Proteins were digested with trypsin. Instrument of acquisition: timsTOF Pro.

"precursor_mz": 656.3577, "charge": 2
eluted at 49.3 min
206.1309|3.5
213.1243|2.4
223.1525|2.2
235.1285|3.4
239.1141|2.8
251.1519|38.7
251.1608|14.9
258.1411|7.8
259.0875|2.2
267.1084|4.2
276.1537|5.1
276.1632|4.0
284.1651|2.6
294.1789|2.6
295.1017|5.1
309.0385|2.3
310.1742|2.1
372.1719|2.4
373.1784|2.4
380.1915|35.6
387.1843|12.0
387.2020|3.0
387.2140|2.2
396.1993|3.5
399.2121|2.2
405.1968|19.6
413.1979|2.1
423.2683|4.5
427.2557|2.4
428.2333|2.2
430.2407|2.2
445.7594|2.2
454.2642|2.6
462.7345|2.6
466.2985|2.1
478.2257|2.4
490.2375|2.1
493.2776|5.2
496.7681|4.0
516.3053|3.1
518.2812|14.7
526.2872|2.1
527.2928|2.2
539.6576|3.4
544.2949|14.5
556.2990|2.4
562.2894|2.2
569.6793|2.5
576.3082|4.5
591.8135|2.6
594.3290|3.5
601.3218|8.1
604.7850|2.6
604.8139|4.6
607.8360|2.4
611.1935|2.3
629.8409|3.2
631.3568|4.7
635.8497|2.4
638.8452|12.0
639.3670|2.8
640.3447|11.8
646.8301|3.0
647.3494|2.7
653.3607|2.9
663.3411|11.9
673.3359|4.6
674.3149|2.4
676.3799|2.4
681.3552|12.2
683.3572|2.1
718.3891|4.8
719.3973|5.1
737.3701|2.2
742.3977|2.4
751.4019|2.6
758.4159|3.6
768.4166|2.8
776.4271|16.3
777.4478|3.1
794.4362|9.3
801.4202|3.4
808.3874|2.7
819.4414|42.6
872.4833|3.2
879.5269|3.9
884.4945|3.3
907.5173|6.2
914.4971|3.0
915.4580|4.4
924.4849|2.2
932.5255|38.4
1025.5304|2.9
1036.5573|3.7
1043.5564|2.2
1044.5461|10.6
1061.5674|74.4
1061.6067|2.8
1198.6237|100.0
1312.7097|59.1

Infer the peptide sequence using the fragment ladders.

The 2+ precursor ion, m/z 656.3577, has neutral mass 1310.701 Da.

The y ions, taken from the C-terminus, build up from water plus a proton (19.018):
y2 276.1537: +257.1359 = maybe A + W, or E + K, or R + T; order not shown
y3 405.1968: +129.0431 = E
y4 518.2812: +113.0844 = L/I
y5 631.3568: +113.0756 = L/I
y6 718.3891: +87.0323 = S
y7 819.4414: +101.0523 = T
y8 932.5255: +113.0841 = L/I
y9 1061.5674: +129.0419 = E
y10 1198.6237: +137.0563 = H
The gap from the last y ion to the whole peptide (MH+) is 113.08, which corresponds to L/I

Starting from a proton (1.007), the b series reads from the N-terminus:
b2 251.1519: +250.1446 = maybe H + L/I; order not shown
b3 380.1915: +129.0396 = E
b4 493.2776: +113.0861 = L/I
b5 594.3290: +101.0514 = T
b6 681.3552: +87.0262 = S
b7 794.4362: +113.0810 = L/I
b8 907.5173: +113.0811 = L/I
b9 1036.5573: +129.0400 = E
What is left from the last b ion to MH+ less water: 257.14 = maybe E + K, or R + T; order not shown

Reading, N- to C-terminus: LHELTSLLE[257.1359] (unresolved stretches are given as masses). I and L are not distinguished.

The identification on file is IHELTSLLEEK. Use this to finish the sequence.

257.1359 Da is EK, whose residues add up to 257.138.
Whole peptide: calculated 1310.708 Da, measured 1310.701.

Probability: 99%
Peaks accounted for: [(223.1525, "a2"), (239.1141, "int HE-CO"), (251.1519, "b2"), (258.1411, "y2-H2O"), (267.1084, "int HE"), (276.1537, "y2"), (372.1719, "int LEE"), (380.1915, "b3"), (387.1843, "y3-H2O"), (405.1968, "y3"), (454.2642, "b8^2"), (493.2776, "b4"), (518.2812, "y4"), (576.3082, "b5-H2O"), (594.3290, "b5"), (631.3568, "y5"), (647.3494, "prec-H2O^2"), (653.3607, "a6"), (663.3411, "b6-H2O"), (681.3552, "b6"), (718.3891, "y6"), (776.4271, "b7-H2O"), (794.4362, "b7"), (801.4202, "y7-H2O"), (819.4414, "y7"), (879.5269, "a8"), (907.5173, "b8"), (932.5255, "y8"), (1036.5573, "b9"), (1043.5564, "y9-H2O"), (1044.5461, "y9-NH3"), (1061.5674, "y9"), (1198.6237, "y10")]